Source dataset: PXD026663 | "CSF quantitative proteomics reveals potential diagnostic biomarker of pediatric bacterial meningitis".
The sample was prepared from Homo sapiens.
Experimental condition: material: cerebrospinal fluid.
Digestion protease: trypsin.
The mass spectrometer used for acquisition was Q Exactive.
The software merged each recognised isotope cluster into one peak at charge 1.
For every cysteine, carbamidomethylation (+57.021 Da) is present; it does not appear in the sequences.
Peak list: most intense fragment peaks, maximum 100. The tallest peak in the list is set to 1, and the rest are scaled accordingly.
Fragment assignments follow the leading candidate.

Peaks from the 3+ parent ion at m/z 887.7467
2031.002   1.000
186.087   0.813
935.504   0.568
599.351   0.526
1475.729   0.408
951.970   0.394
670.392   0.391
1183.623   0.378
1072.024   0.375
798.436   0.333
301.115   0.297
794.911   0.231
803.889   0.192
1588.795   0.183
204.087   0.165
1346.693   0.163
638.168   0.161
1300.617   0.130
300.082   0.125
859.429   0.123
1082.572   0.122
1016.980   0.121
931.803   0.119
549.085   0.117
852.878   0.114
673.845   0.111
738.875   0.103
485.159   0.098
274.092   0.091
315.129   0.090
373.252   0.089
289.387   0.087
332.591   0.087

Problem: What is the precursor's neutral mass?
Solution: From (m/z − 1.00728) × 3 we get 2660.218 Da.

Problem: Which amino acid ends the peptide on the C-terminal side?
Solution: The residue is arginine (R).

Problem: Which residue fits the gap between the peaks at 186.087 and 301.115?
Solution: They sit 115.028 apart, and that matches aspartate (D) (residue mass 115.027).

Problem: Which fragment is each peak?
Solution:
- 2031.00: y18
- 186.09: b2
- 935.50: y8
- 599.35: y5
- 1475.73: y12
- 951.97: y16²⁺
- 670.39: y6
- 1183.62: y10
- 798.44: y7
- 301.12: b3
- 794.91: y13²⁺
- 1588.80: y13
- 1346.69: y11
- 859.43: y14²⁺
- 1082.57: y9
- 673.85: y11²⁺
- 485.16: b5-H2O
- 315.13: internal-NAE
- 373.25: y3

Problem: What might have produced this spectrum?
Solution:
1. ANDSDQGANAEIEYTFHQAPEVVR 0.99